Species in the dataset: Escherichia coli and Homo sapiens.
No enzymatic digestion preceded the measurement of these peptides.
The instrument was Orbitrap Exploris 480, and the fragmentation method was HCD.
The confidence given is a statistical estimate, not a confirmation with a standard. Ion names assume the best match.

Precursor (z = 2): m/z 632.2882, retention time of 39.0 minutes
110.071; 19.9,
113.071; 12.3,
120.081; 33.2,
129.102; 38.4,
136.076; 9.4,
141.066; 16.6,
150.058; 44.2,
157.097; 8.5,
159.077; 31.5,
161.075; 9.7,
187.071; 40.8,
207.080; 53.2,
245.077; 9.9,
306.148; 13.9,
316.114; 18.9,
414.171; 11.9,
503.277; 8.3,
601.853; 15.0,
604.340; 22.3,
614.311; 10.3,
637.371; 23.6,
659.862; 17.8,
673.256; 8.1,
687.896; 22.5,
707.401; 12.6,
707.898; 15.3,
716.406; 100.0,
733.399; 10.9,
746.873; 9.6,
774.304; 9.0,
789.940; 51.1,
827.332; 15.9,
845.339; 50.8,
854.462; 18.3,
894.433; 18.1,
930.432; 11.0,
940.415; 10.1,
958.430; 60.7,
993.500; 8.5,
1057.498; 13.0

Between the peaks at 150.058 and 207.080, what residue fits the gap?
The peaks are 57.022 apart, matching glycine (G) with residue mass 57.021.

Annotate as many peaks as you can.
150.058 is y1 +M, 207.080 is y2 +G, 306.148 is y3 +V, 159.077 is b2 +GT, 673.256 is b6, 774.304 is b7 +T, 845.339 is b8 +A, 958.430 is b9 +I, 1057.498 is b10 +V, 141.066 is b2-H2O, 827.332 is b8-H2O, 414.171 is b8-H2O 2+, 894.433 is b9-CH4SO, 940.415 is b9-H2O, 993.500 is b10-CH4SO, 930.432 is a9, 110.071 is Imm-H

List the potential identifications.
GTETHM(+15.99)TAIVGM [99%]

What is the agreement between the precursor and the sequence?
The deviation from the calculated m/z of 632.2890 is -1.3 ppm.

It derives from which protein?
ATP-citrate synthase (ACLY, P53396, Homo sapiens), residues 406 to 417.

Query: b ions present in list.
b2, b6, b7, b8, b9 and b10.